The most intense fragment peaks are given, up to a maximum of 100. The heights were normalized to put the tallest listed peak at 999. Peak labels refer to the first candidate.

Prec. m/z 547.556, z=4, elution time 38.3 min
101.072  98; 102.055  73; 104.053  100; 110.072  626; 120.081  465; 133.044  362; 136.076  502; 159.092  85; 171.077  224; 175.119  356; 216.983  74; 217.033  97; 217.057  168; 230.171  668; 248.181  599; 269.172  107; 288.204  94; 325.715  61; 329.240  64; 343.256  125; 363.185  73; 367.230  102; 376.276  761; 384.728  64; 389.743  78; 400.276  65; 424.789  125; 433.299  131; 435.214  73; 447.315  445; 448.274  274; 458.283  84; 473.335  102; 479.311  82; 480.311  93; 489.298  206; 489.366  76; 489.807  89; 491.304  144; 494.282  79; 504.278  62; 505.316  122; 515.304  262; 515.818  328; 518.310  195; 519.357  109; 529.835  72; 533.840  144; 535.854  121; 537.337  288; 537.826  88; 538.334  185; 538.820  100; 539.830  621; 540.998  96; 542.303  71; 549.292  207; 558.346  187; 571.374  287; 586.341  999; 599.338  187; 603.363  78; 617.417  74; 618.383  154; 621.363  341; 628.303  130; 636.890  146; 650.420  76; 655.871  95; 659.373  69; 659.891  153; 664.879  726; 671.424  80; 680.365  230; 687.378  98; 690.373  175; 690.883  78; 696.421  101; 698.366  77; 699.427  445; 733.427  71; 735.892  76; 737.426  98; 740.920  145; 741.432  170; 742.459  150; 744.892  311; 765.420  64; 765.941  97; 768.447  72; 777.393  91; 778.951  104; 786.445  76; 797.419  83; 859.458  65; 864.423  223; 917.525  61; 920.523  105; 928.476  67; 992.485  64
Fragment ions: {"b4": 586.341, "y1": 376.276, "y7²⁺": 664.879, "whole tag": 230.171, "y5²⁺": 539.830, "Y immonium": 136.076, "b5": 699.427, "C(cam) immonium": 133.044, "y6²⁺": 621.363, "y8²⁺": 744.892, "b3": 515.304, "a4": 558.346, "y2": 491.304, "y3²⁺": 424.789, "b1": 343.256, "y7-H2O²⁺": 655.871, "b2": 458.283, "y8-H2O²⁺": 735.892, "E immonium": 102.055, "b7-H2O": 928.476, "b6": 859.458}
Candidate: (+229.16)-LDGALC(+57.02)SYTEK(+229.16)DK(+229.16)
Match probability: 0.99
Close rivals: none
Modified residues: a TMT 6/10/11-plex tag on the N-terminus, carbamidomethylation on C6, a TMT 6/10/11-plex tag on K11 and a TMT 6/10/11-plex tag on K13
Formula: C87[13C]12H162N19[15N]3O30S
Calculated mass: 2186.1862 Da
Share of listed intensity explained: 38%
Bond coverage: 11 of 12
Protein's organism: Rattus norvegicus
Neutral mass: 2186.195 Da

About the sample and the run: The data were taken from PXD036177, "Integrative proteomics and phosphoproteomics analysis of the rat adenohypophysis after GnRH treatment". Species of origin: Rattus norvegicus. Experimental condition: material: adenohypophysis; multiplexed conditions: negative control and GnRH (gonadorelin) treated. Cleaved with trypsin. Fragmentation: HCD; instrument: Q Exactive HF.